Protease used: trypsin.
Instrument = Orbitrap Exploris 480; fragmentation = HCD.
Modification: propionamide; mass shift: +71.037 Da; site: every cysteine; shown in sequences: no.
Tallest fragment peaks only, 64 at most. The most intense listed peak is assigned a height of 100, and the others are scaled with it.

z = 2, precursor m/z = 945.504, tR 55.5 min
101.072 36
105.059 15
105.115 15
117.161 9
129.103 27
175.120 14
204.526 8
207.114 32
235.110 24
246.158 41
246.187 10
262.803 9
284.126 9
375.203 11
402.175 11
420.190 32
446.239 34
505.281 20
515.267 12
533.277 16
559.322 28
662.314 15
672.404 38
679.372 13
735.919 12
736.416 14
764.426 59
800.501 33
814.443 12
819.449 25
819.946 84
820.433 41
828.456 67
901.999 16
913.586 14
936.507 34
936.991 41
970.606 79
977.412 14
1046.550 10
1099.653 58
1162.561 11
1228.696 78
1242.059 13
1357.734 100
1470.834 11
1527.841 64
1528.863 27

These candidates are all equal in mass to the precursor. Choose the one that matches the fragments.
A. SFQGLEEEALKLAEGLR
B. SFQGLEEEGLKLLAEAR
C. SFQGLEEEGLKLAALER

B, sequence SFQGLEEEGLKLLAEAR.

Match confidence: 0.99
Explained peaks: y12+ 1357.73, y15-NH3++ 819.95, y9+ 970.61, y11+ 1228.70, y15++ 828.46, y14+ 1527.84, y14++ 764.43, y10+ 1099.65, y2+ 246.16, p-NH3++ 936.99, y6+ 672.40, immonium Q 101.07, p-H2O++ 936.51, y4+ 446.24, y7+ 800.50, a2+ 207.11, b4+ 420.19, y5+ 559.32, y15-H2O++ 819.45, b2+ 235.11, a5+ 505.28, y16++ 902.00, b5+ 533.28, b6+ 662.31, y13++ isotope 736.42, y8+ 913.59, y1+ 175.12, b9+ 977.41, y12++ 679.37, b5-H2O+ 515.27, y13++ 735.92, y13+ 1470.83, y3+ 375.20, b4-H2O+ 402.18